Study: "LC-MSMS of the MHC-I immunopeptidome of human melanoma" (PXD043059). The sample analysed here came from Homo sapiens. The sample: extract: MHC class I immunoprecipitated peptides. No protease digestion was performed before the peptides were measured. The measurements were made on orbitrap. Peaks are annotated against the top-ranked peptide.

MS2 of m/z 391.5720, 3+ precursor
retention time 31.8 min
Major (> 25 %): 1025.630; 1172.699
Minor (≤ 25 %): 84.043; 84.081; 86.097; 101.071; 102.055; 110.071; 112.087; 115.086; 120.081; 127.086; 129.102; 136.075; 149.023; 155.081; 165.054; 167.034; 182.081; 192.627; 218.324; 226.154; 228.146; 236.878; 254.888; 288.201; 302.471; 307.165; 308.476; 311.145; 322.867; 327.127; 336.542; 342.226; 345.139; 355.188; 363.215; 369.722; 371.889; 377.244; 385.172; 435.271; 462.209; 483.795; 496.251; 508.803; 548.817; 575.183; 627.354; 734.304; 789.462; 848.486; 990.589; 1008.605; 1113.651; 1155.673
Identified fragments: y3 435.271, y6 789.462, y8++ 508.803, b2 228.146, b3++ 192.627, b6++ 369.722, b8-NH3 990.589, prec 1172.699, immonium E-H2O 84.043, immonium K-NH3 84.081, immonium L/I 86.097, immonium E 102.055, immonium R-NH3 112.087, immonium F 120.081
Suggested sequence: RARPKELRF
Match probability: 90%
Calculated mass: 1171.6938 Da; Explained intensity: 37%; Bond coverage: 4 of 8; Species: Homo sapiens; Precursor neutral mass: 1171.694 Da; Order not fixed by the main ion series: P4-E6, L7-F9